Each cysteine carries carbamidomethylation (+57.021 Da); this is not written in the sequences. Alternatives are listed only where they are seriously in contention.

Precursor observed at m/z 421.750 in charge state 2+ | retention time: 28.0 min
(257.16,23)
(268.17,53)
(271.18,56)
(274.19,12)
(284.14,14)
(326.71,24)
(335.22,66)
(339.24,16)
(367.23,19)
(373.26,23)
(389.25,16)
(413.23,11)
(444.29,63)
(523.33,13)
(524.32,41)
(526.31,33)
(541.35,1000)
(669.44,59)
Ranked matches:
1. (+42.01)-MKPAVVR [0.99]
PTMs: acetylation on the N-terminus
Molecular formula: C37H67N11O9S
Monoisotopic mass: 841.4844 Da
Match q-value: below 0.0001
Stretches of unproven order: V6-R7
Ions assigned: y2-NH3 (257.16), internal PAV (268.17), y5++ (271.18), y2 (274.19), b2-H2O (284.14), y6-NH3++ (326.71), y6++ (335.22), internal PAVV (367.23), y3 (373.26), p-NH3++ (413.23), y4 (444.29), y5-NH3 (524.32), y5 (541.35), y6 (669.44)

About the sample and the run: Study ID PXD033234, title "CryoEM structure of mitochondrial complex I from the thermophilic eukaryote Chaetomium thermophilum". This one is from Thermochaetoides thermophila. Experimental condition: material: purified mitochondrial complex I. For digestion, trypsin was used. Acquisition: HCD on Orbitrap Fusion Lumos.